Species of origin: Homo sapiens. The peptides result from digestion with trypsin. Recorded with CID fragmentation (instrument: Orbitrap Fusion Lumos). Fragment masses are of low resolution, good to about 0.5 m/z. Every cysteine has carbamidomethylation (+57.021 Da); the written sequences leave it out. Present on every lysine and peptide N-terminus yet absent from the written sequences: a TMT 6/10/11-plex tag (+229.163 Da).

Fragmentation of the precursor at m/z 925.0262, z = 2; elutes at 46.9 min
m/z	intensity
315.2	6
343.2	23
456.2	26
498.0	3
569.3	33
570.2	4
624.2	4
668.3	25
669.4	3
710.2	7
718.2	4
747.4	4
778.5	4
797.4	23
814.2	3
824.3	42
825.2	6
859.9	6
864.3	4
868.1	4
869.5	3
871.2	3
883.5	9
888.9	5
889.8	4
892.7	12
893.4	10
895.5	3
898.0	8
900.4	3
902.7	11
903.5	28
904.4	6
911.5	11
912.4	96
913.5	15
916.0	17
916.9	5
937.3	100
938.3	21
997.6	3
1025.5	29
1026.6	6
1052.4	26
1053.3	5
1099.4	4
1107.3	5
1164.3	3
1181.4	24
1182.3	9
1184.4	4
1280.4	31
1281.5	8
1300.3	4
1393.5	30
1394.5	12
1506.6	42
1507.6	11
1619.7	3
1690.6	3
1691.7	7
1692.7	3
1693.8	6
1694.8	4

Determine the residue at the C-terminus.
The residue is arginine (R).

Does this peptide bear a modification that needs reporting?
Nope.

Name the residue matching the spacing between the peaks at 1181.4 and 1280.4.
The residue mass of valine (V) is 99.1, which matches the gap of 99.0.

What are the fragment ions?
937.3 y7 | 912.4 b6 | 824.3 y6 | 1506.6 y12 | 569.3 b3 | 1280.4 y10 | 1393.5 y11 | 1025.5 b7 | 456.2 b2 | 1052.4 y8 | 668.3 b4 | 1181.4 y9 | 343.2 b1 | 797.4 b5 | 938.3 y7 isotope | 916.0 precursor-H2O^2+ | 913.5 b6 isotope | 1394.5 y11 isotope | 1507.6 y12 isotope | 1182.3 y9 isotope | 1281.5 y10 isotope | 710.2 y5-NH3 | 1026.6 b7 isotope | 825.2 y6 isotope | 315.2 a1 | 1053.3 y8 isotope | 570.2 b3 isotope | 669.4 b4 isotope | 997.6 a7 | 1164.3 y9-NH3

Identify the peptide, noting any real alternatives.
IILVEDLPNQFYR
Estimated confidence: 0.99

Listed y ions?
y6, y7, y8, y9, y10, y11 and y12.

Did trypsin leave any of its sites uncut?
None were missed.

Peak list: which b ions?
b1, b2, b3, b4, b5, b6 and b7.

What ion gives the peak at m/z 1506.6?
The peak at m/z 1506.6 belongs to y12, i.e. the last 12 residues (ILVEDLPNQFYR), charge 1+.